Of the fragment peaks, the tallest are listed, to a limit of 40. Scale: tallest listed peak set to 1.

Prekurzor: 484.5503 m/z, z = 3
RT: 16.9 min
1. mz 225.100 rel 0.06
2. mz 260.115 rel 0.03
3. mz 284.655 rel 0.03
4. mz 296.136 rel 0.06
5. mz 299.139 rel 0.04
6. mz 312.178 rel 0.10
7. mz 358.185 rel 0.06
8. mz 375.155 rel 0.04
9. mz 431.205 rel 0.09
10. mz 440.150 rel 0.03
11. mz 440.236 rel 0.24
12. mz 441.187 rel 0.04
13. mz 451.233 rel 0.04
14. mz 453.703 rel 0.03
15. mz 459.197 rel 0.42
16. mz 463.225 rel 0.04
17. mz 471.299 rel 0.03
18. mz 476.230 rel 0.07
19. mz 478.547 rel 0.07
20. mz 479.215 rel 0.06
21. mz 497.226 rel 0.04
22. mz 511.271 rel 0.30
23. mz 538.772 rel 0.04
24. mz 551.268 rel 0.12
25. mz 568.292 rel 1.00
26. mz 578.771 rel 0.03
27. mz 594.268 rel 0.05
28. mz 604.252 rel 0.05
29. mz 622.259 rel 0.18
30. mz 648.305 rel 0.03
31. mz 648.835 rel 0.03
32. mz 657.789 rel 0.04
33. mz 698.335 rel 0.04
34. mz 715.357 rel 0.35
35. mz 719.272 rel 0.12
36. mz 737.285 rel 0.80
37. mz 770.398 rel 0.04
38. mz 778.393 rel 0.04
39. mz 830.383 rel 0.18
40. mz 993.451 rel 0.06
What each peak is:
- 312.18: y2 +HR
- 440.24: y3 +Q
- 511.27: y4 +A
- 568.29: y5 +G
- 284.66: y5++
- 715.36: y6 +F
- 358.19: y6++
- 830.38: y7 +D
- 993.45: y8 +Y
- 497.23: y8++
- 578.77: y9++ +Y
- 657.79: y11++ +SA
- 225.10: b2 +HS
- 296.14: b3 +A
- 459.20: b4 +Y
- 622.26: b5 +Y
- 737.29: b6 +D
- 551.27: y5-NH3
- 698.34: y6-NH3
- 441.19: b4-H2O
- 604.25: b5-H2O
- 719.27: b6-H2O
- 431.21: a4
- 594.27: a5
- 478.55: precursor-H2O+++
ID: HSAYYDFGAQHR
ID confidence: almost certain
PTMs: none | Molecular formula: C65H86N20O19 | Precursor mass error: -6.0 ppm | Matched intensity: 89% | Backbone bonds with an ion: 10 of 11 | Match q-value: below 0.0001 | Measured neutral mass: 1450.629 Da | Order not shown by the fragments: H11-R12

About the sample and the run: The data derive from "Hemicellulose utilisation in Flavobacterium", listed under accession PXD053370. In terms of species, the sample is from Flavobacterium sp. F52. Whole-cell proteomics of Flavobacterium strains grown on xyloglucan versus glucose as sole carbon source to identify the machinery for xyloglucan utilisation. Triplicate cultures were compared by label-free quantification, revealing an induced polysaccharide utilisation locus (XyGUL). Protease: trypsin. Instrument used: Orbitrap Fusion.